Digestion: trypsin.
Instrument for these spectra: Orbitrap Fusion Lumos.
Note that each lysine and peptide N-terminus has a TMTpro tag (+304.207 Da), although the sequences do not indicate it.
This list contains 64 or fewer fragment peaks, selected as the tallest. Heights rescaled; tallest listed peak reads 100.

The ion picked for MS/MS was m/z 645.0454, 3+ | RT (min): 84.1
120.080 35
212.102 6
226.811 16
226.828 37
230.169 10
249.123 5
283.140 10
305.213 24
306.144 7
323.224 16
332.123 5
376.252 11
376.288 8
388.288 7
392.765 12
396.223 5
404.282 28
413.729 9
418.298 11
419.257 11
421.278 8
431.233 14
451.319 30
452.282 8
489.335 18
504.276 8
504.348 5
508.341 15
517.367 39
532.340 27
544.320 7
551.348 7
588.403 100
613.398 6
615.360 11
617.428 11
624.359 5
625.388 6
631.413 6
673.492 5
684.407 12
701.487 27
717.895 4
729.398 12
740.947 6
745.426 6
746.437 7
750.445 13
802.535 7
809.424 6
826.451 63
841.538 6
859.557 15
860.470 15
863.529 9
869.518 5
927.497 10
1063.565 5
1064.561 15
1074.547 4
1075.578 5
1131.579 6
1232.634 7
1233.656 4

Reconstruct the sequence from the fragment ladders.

Neutral mass 1932.114 Da (precursor m/z 645.0454, 3+).

Stepping through the y ions from the C-terminus, beginning from water plus a proton (19.018):
y? 431.233: +412.215 = an open gap
y? 544.320: +113.087 = L/I
y? 615.360: +71.040 = A
y? 729.398: +114.038 = N
y? 826.451: +97.053 = P
y? 927.497: +101.046 = T
y? 1131.579: +204.082 = a mass that would fit F + G
y? 1232.634: +101.055 = T
From the end of the y ladder to the whole peptide (MH+): 700.49 = an open gap

b series, N-terminal end first, starting from the mass of a proton (1.007):
b1 404.282: +403.275 = V with the terminal +304.21
b2 517.367: +113.085 = L/I
b3 588.403: +71.036 = A
b4 701.487: +113.084 = L/I
b5 802.535: +101.048 = T
b6 859.557: +57.022 = G

The complement of y 927.497 lies 147.07 from b 859.557: F

Together the steps give VLALTGFTPNAL(412.215 Da), with each open stretch written as its mass. Read L as L or I.

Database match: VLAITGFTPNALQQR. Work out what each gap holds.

Gap 412.215 -> QQR (412.218)
The peptide's calculated mass is 1932.112 Da.

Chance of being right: 99%
Matched peaks: F immonium at 120.080 | int PN at 212.102 | int FT at 249.123 | int PNA at 283.140 | tag ion at 305.213 | int TGF at 306.144 | a1 at 376.288 | int PNAL at 396.223 | b1 at 404.282 | y7(2+) at 413.729 | y3 at 431.233 | b2 at 517.367 | y4 at 544.320 | b3 at 588.403 | y5 at 615.360 | a4 at 673.492 | b4 at 701.487 | y6 at 729.398 | b5 at 802.535 | y7-NH3 at 809.424 | y7 at 826.451 | b6-H2O at 841.538 | b6 at 859.557 | y8 at 927.497 | y10 at 1131.579 | y11 at 1232.634